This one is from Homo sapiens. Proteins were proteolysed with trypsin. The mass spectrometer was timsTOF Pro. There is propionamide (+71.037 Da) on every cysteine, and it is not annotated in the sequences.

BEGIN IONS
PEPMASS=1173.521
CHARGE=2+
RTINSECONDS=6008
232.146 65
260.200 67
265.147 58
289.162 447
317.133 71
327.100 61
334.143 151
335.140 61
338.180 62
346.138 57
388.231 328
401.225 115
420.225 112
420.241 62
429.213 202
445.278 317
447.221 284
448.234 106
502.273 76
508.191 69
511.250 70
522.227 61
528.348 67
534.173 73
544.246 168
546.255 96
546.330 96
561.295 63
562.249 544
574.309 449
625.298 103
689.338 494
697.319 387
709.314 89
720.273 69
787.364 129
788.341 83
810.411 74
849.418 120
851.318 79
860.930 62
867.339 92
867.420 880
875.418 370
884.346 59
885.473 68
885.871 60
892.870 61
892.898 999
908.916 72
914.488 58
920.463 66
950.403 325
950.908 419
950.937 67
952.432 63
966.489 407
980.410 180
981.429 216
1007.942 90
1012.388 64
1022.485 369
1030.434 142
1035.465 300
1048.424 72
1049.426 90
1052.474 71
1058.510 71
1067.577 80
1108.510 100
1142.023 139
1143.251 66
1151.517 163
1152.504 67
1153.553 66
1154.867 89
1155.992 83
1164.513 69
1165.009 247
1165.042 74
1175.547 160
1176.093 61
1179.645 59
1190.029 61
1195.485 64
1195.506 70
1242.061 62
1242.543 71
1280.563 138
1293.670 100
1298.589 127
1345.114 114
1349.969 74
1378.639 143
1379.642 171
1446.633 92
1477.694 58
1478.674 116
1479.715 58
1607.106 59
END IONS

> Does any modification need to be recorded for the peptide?
Modified: yes (oxidation on M9).

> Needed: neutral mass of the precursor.
2345.027 Da, obtained as 2 × (m/z − 1.00728).

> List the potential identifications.
EFGIDPQNM(ox)FEFWDWVGGR
Confidence in the match: 0.99

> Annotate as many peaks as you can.
y_3 289.162, b_3 334.143, y_4 388.231, b_4-H2O 429.213, b_4 447.221, b_5-H2O 544.246, b_5 562.249, y_5 574.309, y_6 689.338, b_7 787.364, y_7 875.418, y_14++ 892.898, y_15++ 950.403, y_15++ iso1 950.908, y_8 1022.485, b_9-H2O 1030.434, y_17++ 1035.465, y_9 1151.517, parent-H2O++ 1164.513, parent-NH3++ 1165.009, b_10 1195.506, y_10 1298.589

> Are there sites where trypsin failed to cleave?
No.

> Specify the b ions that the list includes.
b3, b4, b5, b7 and b10.